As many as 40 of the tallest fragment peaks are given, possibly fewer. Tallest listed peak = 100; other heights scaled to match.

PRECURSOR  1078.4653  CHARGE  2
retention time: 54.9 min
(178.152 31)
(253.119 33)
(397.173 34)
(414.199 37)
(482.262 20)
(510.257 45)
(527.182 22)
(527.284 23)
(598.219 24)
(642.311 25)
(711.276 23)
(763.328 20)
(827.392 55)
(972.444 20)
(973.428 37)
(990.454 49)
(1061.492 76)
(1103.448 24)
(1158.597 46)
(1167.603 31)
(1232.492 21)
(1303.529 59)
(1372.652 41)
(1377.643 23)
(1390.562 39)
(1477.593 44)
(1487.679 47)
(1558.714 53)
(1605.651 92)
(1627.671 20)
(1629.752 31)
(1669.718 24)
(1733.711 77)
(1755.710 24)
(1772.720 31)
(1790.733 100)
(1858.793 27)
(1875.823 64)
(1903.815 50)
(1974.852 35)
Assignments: 1790.733 -> b16 | 1605.651 -> b14 | 1733.711 -> b15 | 1875.823 -> a17 | 1303.529 -> b11 | 1558.714 -> y14 | 1903.815 -> b17 | 1487.679 -> y13 | 1477.593 -> b13 | 1372.652 -> y12 | 1390.562 -> b12 | 1974.852 -> b18 | 253.119 -> y2 | 1629.752 -> y15 | 1772.720 -> b16-18 | 1669.718 -> b15-64 | 1103.448 -> b9 | 598.219 -> b5 | 527.182 -> b4 | 1232.492 -> b10
Peptide: YSM(+15.99)EAADYREASSQQGLAY
How sure: 99%
Modifications: oxidation on M3 | Bond coverage: 14 of 18 | Protein match: Src substrate cortactin (CTTN, Q14247) | Location: 446-464 | Species: Homo sapiens

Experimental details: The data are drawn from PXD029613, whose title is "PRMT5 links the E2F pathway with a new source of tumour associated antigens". Organism of origin: Homo sapiens. Digestion: none; peptides measured without protease treatment. Instrument = Orbitrap Fusion Lumos.